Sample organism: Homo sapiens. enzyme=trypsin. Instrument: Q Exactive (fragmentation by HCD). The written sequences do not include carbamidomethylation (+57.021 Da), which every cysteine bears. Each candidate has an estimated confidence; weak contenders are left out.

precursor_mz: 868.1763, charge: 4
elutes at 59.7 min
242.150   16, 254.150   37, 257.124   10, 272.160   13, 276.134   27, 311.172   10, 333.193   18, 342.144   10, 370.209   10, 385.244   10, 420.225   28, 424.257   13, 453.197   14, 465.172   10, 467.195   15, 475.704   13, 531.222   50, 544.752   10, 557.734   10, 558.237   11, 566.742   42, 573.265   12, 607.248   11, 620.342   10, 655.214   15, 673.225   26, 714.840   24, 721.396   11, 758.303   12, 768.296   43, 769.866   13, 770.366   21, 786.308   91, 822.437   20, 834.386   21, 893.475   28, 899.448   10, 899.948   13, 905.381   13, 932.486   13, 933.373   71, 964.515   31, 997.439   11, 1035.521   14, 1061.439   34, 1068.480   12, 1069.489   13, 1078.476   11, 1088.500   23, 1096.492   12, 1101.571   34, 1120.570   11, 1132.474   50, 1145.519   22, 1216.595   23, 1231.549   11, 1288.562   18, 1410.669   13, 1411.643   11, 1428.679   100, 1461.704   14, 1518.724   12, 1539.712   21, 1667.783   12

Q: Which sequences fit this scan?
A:
1. M[Oxidation]EHDGSLFQAVGIGTLLQQPDDHAATTSLSWK (very strong, 99%)

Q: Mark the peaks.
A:
333.193,y(2) +WK
420.225,y(3) +S
620.342,y(5) +SL
721.396,y(6) +T
822.437,y(7) +T
893.475,y(8) +A
964.515,y(9) +A
1101.571,y(10) +H
1216.595,y(11) +D
1428.679,y(13) +PD
714.840,y(13)^2
899.448,y(16)^2 +LQQ
673.225,b(6)
786.308,b(7) +L
933.373,b(8) +F
467.195,b(8)^2
1061.439,b(9) +Q
531.222,b(9)^2
1132.474,b(10) +A
566.742,b(10)^2
1231.549,b(11) +V
1288.562,b(12) +G
1410.669,y(13)-H2O
1411.643,y(13)-NH3
1539.712,y(14)-NH3
769.866,y(14)-H2O^2
770.366,y(14)-NH3^2
1667.783,y(15)-NH3
834.386,y(15)-NH3^2
465.172,b(4)-CH4SO
655.214,b(6)-H2O
768.296,b(7)-H2O
997.439,b(9)-CH4SO
1068.480,b(10)-CH4SO
557.734,b(10)-H2O^2
905.381,a(8)
242.150,internal LQ
254.150,internal IGT-H2O
257.124,internal QQ
272.160,internal IGT
276.134,internal FQ
370.209,internal LQQ
385.244,internal IGTL
607.248,internal PDDHAA
558.237,b(10)-H2O^2 iso1
899.948,y(16)^2 iso1
1069.489,b(10)-CH4SO iso1

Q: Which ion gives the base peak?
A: The signal at m/z 1428.679 is annotated y(13): the last 13 residues (PDDHAATTSLSWK), charge 1+.

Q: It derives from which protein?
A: Hypoxia-inducible factor 1-alpha (HIF1A, Q16665), residues 722 to 753.

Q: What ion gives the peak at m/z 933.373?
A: You are looking at b(8) at m/z 933.373, which corresponds to the first 8 residues (MEHDGSLF), charge 1+.

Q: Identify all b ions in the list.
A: b6, b7, b8, b9, b10, b11 and b12.